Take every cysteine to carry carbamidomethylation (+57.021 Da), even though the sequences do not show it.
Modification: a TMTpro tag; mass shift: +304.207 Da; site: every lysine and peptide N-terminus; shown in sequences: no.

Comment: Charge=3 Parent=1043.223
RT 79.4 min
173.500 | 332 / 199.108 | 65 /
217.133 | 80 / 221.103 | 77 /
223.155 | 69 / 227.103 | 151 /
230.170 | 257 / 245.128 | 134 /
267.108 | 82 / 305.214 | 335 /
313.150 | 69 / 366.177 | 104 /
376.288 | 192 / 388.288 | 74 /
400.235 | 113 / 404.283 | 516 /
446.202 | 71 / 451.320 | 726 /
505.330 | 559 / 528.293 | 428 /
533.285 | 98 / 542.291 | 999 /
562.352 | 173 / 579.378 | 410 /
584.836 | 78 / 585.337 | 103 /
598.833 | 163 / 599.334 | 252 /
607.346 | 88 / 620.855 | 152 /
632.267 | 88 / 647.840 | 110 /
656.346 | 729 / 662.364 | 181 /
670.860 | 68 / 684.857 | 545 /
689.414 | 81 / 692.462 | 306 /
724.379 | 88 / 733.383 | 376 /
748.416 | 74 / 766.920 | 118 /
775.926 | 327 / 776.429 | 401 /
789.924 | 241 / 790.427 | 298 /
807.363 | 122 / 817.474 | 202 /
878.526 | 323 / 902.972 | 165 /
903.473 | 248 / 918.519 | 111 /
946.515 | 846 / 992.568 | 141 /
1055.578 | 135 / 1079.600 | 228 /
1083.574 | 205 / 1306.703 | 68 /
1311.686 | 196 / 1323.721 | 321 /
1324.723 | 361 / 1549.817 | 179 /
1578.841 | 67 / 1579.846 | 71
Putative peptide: VTPSQEHLDGPLPEPFSNGEIQK (prob. 0.99)
Mods: only the fixed ones
Elemental formula: C127[13C]14H221N31[15N]4O44
Matched intensity: 78%
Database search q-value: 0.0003
Taxon: Rattus norvegicus
Fragment matches:
m/z 199.108: TP internal
m/z 217.133: PF-CO internal
m/z 227.103: PE internal
m/z 245.128: PF internal
m/z 267.108: EH internal
m/z 305.214: whole tag
m/z 313.150: PSQ internal
m/z 366.177: HLD internal
m/z 376.288: a1
m/z 404.283: b1
m/z 446.202: PFSN internal
m/z 451.320: y1
m/z 505.330: b2
m/z 533.285: b7-H2O(2+)
m/z 542.291: b7(2+)
m/z 562.352: y2-NH3
m/z 579.378: y2
m/z 598.833: b8(2+)
m/z 632.267: PFSNGE internal
m/z 656.346: b9(2+)
m/z 662.364: y9(2+)
m/z 684.857: b10(2+)
m/z 689.414: b4
m/z 692.462: y3
m/z 724.379: b11-H2O(2+)
m/z 733.383: b11(2+)
m/z 789.924: b12(2+)
m/z 790.427: b12(2+) iso1
m/z 817.474: b5
m/z 878.526: y5
m/z 902.972: b14(2+)
m/z 903.473: b14(2+) iso1
m/z 918.519: a6
m/z 946.515: b6
m/z 992.568: y6
m/z 1055.578: a7
m/z 1079.600: y7
m/z 1083.574: b7
m/z 1306.703: y9-NH3
m/z 1311.686: b9
m/z 1323.721: y9
m/z 1324.723: y9 iso1
m/z 1549.817: y11
m/z 1578.841: b12
m/z 1579.846: b12 iso1

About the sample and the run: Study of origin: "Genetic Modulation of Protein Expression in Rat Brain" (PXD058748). This one is from Rattus norvegicus. Sample conditions: material: whole brain. Protease used: trypsin. Run on Orbitrap Fusion, fragmented with HCD.